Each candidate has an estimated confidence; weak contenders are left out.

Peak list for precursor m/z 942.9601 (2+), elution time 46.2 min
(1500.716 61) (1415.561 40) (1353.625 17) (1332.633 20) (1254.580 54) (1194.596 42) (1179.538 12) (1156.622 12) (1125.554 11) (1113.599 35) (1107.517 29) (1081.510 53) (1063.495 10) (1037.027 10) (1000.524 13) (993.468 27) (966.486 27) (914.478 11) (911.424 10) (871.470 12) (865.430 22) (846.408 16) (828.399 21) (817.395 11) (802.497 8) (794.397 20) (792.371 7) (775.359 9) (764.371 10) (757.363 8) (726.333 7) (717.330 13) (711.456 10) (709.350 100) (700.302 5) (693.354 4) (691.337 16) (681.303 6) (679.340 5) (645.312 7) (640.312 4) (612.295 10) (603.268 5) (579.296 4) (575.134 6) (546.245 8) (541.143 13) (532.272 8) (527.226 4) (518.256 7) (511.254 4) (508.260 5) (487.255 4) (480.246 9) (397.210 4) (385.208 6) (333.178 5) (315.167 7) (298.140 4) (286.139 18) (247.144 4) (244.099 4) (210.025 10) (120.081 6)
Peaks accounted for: 120.08 imm(F), 286.14 b3, 385.21 b4, 397.21 y3, 511.25 y4, 532.27 b5, 546.25 internal FNFH, 612.30 y5, 679.34 b12-NH3++, 691.34 y6-H2O, 709.35 y6, 828.40 y7-H2O, 846.41 y7, 993.47 y8, 1107.52 y9, 1254.58 y10, 1500.72 y12
Proposed peptide: GDLVFVFNFHPTNSYK
Conf.: fairly confident, 90%
Lower-ranked matches: none
Modifications: none; Chemical formula: C90H125N21O24; Theoretical neutral mass: 1883.9206 Da; Intensity explained: 41%; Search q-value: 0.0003

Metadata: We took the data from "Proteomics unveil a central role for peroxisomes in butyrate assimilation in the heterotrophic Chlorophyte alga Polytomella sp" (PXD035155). Taxon: Polytomella sp. SAG 198.80. The sample: strain: SAG 198.80; material: cells; medium: HBP medium with butyrate (1 gC/L); time: exponential growth phase. Digestion: trypsin. The mass spectrometer used for acquisition was Q Exactive HF.